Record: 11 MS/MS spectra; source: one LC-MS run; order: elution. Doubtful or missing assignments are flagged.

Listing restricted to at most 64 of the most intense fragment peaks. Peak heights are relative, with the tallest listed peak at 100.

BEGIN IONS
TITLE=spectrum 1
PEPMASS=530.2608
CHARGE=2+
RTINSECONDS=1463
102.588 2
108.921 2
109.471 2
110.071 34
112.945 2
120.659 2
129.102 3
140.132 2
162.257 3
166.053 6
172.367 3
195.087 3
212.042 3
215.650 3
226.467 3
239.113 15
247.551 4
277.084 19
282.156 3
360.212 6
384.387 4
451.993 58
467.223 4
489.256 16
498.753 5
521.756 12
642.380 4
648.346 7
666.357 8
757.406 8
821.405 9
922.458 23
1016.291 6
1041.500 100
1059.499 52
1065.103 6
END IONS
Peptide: HTVEKAVEM[+15.9949] (95%)
Molecular formula: C44H74N12O16S
Backbone bonds with an ion: 5 of 8
Protein: E3 ubiquitin-protein ligase UBR4 (UBR4, Q5T4S7)
Protein's organism: Homo sapiens
Labelled peaks: 110.071 [Imm-H]; 166.053 [y1+]; 239.113 [b2+]; 277.084 [y2-H2O+]; 467.223 [b4+]; 648.346 [b6-H2O+]; 666.357 [b6+]; 757.406 [y7-CH4SO+]; 821.405 [y7+]; 922.458 [y8+]

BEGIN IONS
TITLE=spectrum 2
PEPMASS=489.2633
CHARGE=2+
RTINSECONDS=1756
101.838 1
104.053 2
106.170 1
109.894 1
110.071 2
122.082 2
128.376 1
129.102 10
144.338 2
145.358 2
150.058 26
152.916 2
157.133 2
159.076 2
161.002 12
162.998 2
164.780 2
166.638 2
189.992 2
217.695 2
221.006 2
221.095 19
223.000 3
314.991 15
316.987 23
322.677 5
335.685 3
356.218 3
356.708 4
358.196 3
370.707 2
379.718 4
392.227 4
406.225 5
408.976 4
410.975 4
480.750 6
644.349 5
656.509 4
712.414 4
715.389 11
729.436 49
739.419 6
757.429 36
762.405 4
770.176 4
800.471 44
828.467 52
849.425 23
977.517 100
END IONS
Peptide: KSRQGSLAM (90%)
Molecular formula: C39H72N14O13S
Backbone bonds with an ion: 4 of 8
Protein: Leukosialin (SPN, P16150)
Protein's organism: Homo sapiens
Labelled peaks: 104.053 [Imm-M]; 150.058 [y1+]; 221.095 [y2+]; 322.677 [b6++]; 370.707 [b7-NH3++]; 406.225 [b8-NH3++]; 480.750 [prec-NH3++]; 644.349 [b6+]; 729.436 [a7+]; 739.419 [b7-H2O+]; 757.429 [b7+]; 800.471 [a8+]; 828.467 [b8+]; 849.425 [y8+]; 977.517 [prec+]

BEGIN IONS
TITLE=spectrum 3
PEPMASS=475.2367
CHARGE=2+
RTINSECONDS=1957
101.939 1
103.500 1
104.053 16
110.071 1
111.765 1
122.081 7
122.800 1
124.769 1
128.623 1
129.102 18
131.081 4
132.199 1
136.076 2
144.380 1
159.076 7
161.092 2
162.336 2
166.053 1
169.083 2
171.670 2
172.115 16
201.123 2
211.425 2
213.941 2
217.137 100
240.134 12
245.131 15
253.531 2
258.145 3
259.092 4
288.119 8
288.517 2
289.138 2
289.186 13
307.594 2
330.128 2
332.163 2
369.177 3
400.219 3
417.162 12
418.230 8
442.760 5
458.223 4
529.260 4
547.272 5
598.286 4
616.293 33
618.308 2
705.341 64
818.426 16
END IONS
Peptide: MLSAEEKAA (99%)
Molecular formula: C39H68N10O15S
Backbone bonds with an ion: 7 of 8
Protein: Hemoglobin fetal subunit beta (P02081)
Protein's organism: Bos taurus
Labelled peaks: 104.053 [Imm-M]; 131.081 [int SA-CO]; 159.076 [int SA]; 161.092 [y2+]; 201.123 [int LS]; 217.137 [a2+]; 240.134 [int EK-H2O]; 245.131 [b2+]; 258.145 [int EK]; 259.092 [int EE]; 288.119 [int SAE]; 289.186 [y3+]; 330.128 [int AEE]; 332.163 [b3+]; 400.219 [y4-H2O+]; 417.162 [int SAEE]; 418.230 [y4+]; 458.223 [int AEEK]; 529.260 [y5-H2O+]; 547.272 [y5+]; 618.308 [y6+]; 705.341 [y7+]; 818.426 [y8+]

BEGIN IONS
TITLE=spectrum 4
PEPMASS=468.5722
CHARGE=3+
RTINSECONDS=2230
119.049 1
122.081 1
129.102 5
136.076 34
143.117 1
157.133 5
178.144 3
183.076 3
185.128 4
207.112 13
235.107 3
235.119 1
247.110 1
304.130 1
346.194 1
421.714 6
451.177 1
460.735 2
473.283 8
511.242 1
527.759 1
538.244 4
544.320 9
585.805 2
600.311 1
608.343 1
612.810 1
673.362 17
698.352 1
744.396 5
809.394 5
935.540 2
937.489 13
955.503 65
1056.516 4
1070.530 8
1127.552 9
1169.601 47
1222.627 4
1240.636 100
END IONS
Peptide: YAVDTRGRHSEL (95%)
Molecular formula: C59H94N20O20
Backbone bonds with an ion: 5 of 11
Protein: Astrotactin-2 (ASTN2, O75129)
Protein's organism: Homo sapiens
Labelled peaks: 136.076 [Imm-Y]; 207.112 [a2+]; 235.107 [b2+]; 698.352 [y6+]; 937.489 [y8-H2O+]; 955.503 [y8+]; 1070.530 [y9+]; 1169.601 [y10+]; 1222.627 [y11-H2O+]; 1240.636 [y11+]

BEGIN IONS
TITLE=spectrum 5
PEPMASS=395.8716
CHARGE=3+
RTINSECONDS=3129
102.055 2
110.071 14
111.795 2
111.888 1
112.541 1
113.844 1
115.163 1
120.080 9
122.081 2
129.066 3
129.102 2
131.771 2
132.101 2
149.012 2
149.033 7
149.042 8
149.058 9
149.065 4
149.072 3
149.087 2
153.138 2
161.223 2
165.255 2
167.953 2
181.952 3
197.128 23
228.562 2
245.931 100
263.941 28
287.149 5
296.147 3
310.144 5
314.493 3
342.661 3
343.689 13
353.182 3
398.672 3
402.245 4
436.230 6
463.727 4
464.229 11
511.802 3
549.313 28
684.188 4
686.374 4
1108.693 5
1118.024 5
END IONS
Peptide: QIEEHFRNL (95%)
Molecular formula: C52H80N16O16
Backbone bonds with an ion: 4 of 8
Protein: Protein TALPID3 (KIAA0586, Q9BVV6)
Protein's organism: Homo sapiens
Labelled peaks: 102.055 [Imm-E]; 110.071 [Imm-H]; 120.080 [Imm-F]; 132.101 [y1+]; 310.144 [b5-H2O++]; 343.689 [y5++]; 353.182 [b3-H2O+]; 402.245 [y3+]; 463.727 [y7-H2O++]; 549.313 [y4+]; 686.374 [y5+]

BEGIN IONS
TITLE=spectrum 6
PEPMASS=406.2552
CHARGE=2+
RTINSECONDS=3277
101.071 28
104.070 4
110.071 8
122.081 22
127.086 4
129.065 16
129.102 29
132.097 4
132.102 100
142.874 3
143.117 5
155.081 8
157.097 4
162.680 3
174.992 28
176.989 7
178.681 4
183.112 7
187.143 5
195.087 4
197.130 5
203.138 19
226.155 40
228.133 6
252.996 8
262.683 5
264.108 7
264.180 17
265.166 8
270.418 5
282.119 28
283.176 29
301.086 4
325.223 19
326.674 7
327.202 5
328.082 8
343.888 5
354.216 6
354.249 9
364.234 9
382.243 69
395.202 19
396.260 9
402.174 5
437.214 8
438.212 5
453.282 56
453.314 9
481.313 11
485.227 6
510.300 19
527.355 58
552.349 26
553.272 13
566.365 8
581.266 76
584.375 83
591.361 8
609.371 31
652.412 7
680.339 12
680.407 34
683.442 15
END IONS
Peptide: GAVGPKVAL (95%)
Molecular formula: C37H66N10O10
Backbone bonds with an ion: 6 of 8
Protein: Disintegrin and metalloproteinase domain-containing protein 8 (ADAM8, P78325)
Protein's organism: Homo sapiens
Labelled peaks: 101.071 [a2+]; 129.065 [b2+]; 132.102 [y1+]; 203.138 [y2+]; 228.133 [b3+]; 264.180 [y5++]; 283.176 [int GPK]; 325.223 [int PKV]; 382.243 [int VGPK]; 396.260 [int PKVA]; 510.300 [b6+]; 527.355 [y5+]; 584.375 [y6+]; 591.361 [b7-H2O+]; 609.371 [b7+]; 652.412 [a8+]; 680.407 [b8+]; 683.442 [y7+]

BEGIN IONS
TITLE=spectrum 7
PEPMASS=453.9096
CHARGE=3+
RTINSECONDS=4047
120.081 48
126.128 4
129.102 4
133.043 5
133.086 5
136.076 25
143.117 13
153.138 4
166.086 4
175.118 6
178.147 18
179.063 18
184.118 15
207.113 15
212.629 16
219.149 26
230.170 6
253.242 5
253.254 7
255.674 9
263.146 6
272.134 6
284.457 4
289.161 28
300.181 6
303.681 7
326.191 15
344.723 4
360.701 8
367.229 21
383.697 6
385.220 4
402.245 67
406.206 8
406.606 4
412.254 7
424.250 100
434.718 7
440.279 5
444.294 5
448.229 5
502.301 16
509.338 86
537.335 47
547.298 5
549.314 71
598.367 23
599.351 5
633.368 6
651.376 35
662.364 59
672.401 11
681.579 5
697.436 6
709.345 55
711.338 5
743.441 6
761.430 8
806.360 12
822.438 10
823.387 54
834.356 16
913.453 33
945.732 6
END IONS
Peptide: no reliable match

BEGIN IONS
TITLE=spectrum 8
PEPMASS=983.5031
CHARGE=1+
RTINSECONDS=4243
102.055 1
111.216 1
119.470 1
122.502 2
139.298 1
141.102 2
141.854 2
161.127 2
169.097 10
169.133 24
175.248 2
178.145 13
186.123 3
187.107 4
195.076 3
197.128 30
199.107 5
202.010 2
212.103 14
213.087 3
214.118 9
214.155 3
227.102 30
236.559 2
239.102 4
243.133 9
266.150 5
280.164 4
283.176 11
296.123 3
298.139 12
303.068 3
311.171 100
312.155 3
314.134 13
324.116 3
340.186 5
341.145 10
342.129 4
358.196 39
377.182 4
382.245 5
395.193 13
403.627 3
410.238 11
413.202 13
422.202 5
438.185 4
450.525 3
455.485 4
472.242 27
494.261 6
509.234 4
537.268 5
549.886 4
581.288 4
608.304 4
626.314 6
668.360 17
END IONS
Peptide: VSEPVNPEL (95%)
Molecular formula: C43H70N10O16
Backbone bonds with an ion: 5 of 8
Labelled peaks: 102.055 [Imm-E]; 187.107 [b2+]; 243.133 [y2-H2O+]; 296.123 [int SEP-H2O]; 311.171 [int PVN]; 314.134 [int SEP]; 340.186 [y3-H2O+]; 341.145 [int NPE]; 358.196 [y3+]; 395.193 [b4-H2O+]; 413.202 [b4+]; 472.242 [y4+]; 494.261 [b5-H2O+]; 537.268 [int PVNPE]; 608.304 [b6-H2O+]; 626.314 [b6+]; 668.360 [y6+]

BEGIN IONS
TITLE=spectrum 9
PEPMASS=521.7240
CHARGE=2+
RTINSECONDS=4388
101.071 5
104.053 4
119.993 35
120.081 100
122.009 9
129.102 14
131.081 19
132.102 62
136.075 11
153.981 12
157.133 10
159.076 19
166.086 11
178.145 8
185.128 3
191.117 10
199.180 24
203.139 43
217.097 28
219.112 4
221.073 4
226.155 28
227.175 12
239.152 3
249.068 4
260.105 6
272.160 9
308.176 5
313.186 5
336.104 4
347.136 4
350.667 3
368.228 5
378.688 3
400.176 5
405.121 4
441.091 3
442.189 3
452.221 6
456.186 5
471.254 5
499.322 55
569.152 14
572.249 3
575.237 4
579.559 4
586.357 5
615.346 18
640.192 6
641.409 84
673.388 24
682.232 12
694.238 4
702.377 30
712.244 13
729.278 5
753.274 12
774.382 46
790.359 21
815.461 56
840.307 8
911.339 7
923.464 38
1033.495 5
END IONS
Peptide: no reliable match

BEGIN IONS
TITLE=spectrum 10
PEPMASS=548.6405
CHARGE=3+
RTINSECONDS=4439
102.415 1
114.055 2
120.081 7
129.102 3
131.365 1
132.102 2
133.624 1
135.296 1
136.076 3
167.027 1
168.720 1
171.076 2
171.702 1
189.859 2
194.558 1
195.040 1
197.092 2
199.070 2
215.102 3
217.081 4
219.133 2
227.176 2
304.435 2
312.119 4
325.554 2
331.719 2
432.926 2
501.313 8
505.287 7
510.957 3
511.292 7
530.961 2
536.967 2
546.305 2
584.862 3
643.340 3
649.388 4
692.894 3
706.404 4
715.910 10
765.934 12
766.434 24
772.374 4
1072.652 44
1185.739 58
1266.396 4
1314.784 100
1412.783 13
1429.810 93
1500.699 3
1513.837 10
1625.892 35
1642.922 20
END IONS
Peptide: [+42.0106]-ATDELATKLSRRLQ (95%)
Molecular formula: C69H122N22O24
Backbone bonds with an ion: 6 of 13
Protein: EF-hand domain-containing protein D2 (EFHD2, Q96C19)
Protein's organism: Homo sapiens
Labelled peaks: 114.055 [b1+]; 197.092 [b2-H2O+]; 199.070 [int TD-H2O]; 215.102 [b2+]; 217.081 [int TD]; 312.119 [b3-H2O+]; 501.313 [y8++]; 510.957 [y13+++]; 584.862 [y10-NH3++]; 649.388 [y11-NH3++]; 706.404 [y12-H2O++]; 765.934 [y13++]; 1072.652 [y9+]; 1185.739 [y10+]; 1314.784 [y11+]; 1412.783 [y12-NH3+]; 1429.810 [y12+]; 1513.837 [y13-NH3+]

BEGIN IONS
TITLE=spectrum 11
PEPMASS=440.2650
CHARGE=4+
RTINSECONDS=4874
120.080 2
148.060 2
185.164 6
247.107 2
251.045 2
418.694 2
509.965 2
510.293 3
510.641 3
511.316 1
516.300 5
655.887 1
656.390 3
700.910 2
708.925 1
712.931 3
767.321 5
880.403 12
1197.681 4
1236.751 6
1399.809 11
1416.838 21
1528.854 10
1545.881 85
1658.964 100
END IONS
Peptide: no reliable match

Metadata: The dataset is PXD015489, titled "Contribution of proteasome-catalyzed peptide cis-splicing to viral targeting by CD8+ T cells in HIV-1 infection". Sample source (organism): Homo sapiens. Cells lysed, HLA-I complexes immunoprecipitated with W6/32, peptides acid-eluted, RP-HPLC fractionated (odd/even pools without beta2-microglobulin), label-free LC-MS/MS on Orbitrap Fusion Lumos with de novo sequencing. Sample conditions: strain: CD4.221 HLA-C*03:03 transfectant; material: B cell line cells; treatment: HIV-1 NL4-3 infection; extract: HLA class I-bound peptides (W6/32 immunoprecipitation). Was there a digestion step? No, the peptides were measured without protease treatment. The instrument was Orbitrap Fusion Lumos.